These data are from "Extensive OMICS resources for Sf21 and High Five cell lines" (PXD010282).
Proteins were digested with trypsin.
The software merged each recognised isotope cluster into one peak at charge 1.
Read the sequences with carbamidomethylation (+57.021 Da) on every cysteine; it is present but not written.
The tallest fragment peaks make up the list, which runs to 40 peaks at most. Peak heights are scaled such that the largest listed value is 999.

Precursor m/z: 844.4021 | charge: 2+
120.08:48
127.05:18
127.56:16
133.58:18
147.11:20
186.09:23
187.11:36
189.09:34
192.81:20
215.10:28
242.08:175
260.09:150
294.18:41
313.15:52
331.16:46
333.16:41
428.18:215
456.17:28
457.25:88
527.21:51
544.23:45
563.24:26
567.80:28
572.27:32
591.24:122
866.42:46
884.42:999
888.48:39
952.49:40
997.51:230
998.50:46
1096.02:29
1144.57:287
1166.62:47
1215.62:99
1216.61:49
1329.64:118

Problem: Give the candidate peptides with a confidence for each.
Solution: GSDVNAFLPSQDYFK 99%

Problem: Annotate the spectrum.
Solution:
- 147.11: y1
- 294.18: y2
- 457.25: y3
- 572.27: y4
- 884.42: y7
- 997.51: y8
- 1144.57: y9
- 1215.62: y10
- 1329.64: y11
- 260.09: b3
- 544.23: b6
- 866.42: y7-H2O
- 127.05: b2-H2O
- 242.08: b3-H2O
- 456.17: b5-NH3
- 527.21: b6-NH3
- 186.09: internal NA
- 187.11: internal DV-CO
- 215.10: internal DV
- 313.15: internal PSQ
- 333.16: internal NAF
- 591.24: internal PSQDY
- 120.08: immonium F

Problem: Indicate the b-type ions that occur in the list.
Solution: b3 and b6.